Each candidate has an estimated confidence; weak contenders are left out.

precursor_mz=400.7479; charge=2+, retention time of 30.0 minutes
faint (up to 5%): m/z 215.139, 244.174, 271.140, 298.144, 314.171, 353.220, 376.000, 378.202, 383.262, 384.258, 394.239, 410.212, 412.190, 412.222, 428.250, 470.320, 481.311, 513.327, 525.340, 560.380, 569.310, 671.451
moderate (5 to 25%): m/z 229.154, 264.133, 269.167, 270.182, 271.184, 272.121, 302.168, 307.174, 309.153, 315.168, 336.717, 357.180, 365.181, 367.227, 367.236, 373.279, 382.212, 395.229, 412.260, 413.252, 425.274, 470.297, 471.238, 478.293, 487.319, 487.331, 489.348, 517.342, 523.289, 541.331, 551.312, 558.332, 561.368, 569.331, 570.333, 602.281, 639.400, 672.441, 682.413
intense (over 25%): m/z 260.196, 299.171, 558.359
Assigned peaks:
y5 558.36
internal LAN 299.17
y2 260.20
y4-NH3 470.30
y3 373.28
b5-H2O 523.29
y5-NH3 541.33
y4 487.32
a2 215.14
b3 314.17
Peptide: ELANLIK (99%)
Elemental formula: C36H65N9O11
Precursor mass error: +1.1 ppm
Matched intensity: 45%
Cleavages seen: 4 of 6
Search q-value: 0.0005
Protein's organism: Caulobacter vibrioides
Residues the ladder does not order: E1-L2, I6-K7

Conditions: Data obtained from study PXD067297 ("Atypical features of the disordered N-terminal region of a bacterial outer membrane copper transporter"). Sample origin: Caulobacter vibrioides NA1000. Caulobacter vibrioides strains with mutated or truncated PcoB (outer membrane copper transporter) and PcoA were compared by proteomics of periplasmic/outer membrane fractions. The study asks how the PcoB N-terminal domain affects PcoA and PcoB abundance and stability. Experimental condition: strain: NA1000; medium: PYE. Enzymatic digestion was performed using trypsin. The instrument used was timsTOF Pro.